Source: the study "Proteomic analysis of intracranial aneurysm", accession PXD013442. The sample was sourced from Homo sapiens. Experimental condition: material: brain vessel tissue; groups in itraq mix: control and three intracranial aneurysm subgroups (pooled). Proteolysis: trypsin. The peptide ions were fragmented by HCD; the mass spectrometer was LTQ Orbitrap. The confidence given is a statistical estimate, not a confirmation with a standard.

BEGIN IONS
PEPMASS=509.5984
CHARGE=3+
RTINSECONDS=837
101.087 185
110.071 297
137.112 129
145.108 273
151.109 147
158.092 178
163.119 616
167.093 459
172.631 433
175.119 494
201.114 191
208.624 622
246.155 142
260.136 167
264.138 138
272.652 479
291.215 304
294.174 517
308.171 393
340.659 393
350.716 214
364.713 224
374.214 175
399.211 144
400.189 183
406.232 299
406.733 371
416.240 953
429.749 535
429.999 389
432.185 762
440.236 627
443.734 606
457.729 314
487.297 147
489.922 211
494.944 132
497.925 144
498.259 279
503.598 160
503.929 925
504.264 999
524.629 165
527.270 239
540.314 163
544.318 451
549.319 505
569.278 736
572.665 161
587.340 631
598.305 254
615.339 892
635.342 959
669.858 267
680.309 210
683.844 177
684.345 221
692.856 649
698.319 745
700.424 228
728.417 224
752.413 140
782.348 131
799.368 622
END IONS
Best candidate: (+144.10)-RDQALTEEH(+57.02)AR [highly likely, 90%]
Mods: an iTRAQ 4-plex tag on the N-terminus and carbamidomethylation on H9 | Elemental formula: C59[13C]3H103N22[15N]O22 | Monoisotopic mass: 1525.7719 Da | Precursor error: +1.0 ppm | Matched intensity: 54% | Protein match: Alpha-actinin-1 (ACTN1, P12814) | Protein's organism: Homo sapiens | Measured neutral mass: 1525.773 Da | Order taken from the database: none
Explained peaks: imm. H 110.07, intact tag 145.11, b1^2+ 151.11, y1-NH3 158.09, y1 175.12, b2^2+ 208.62, y2 246.16, b3-NH3^2+ 264.14, b3^2+ 272.65, b4^2+ 308.17, y5-H2O^2+ 340.66, b5^2+ 364.71, b2-NH3 399.21, y6^2+ 400.19, b6-H2O^2+ 406.23, b2 416.24, y3 440.24, parent-H2O^3+ 503.60, parent-NH3^3+ 503.93, parent-NH3^3+ isotope 504.26, b3-NH3 527.27, y4 569.28, a4 587.34, b4-NH3 598.31, b4 615.34, y5-H2O 680.31, y5 698.32, a5 700.42, b5 728.42, y6-NH3 782.35, y6 799.37